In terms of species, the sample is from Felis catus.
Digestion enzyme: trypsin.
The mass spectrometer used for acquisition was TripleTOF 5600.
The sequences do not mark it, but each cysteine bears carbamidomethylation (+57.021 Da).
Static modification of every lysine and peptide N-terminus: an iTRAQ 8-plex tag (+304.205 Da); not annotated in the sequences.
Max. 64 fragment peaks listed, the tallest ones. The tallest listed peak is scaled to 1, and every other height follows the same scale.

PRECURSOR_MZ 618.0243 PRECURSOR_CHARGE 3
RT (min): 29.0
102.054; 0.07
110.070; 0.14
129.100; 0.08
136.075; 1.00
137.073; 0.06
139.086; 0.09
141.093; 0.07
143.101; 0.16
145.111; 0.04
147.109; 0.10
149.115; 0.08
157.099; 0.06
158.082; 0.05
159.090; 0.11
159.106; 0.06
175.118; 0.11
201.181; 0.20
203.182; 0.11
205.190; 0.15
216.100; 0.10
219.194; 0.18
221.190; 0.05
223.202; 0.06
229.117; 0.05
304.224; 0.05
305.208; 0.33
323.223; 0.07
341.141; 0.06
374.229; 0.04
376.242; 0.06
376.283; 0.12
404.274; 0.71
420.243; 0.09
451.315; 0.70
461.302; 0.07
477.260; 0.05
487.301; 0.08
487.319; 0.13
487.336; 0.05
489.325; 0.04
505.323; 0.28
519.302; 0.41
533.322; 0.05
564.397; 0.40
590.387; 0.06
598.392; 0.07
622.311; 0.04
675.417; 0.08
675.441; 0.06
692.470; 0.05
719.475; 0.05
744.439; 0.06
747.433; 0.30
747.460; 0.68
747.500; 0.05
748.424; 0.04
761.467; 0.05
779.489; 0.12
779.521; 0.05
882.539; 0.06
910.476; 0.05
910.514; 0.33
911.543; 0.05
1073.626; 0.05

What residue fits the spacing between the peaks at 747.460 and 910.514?
The gap equals 163.054 and corresponds to tyrosine (Y), which has a residue mass of 163.063.

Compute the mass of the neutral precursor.
In daltons, 1851.051, from (m/z − 1.00728) × 3.

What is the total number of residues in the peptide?
Its length is 10 residues.

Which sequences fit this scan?
VTIEYYSQLK
Probability: 99%

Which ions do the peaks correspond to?
immonium E 102.054, immonium Y 136.075, cleaved tag 305.208, a1 376.283, b1 404.274, y1 451.315, b2-18 487.319, b2 505.323, y2 564.397, y3-17 675.441, y3 692.470, b4 747.460, y4-18 761.467, y4 779.489, b5 910.514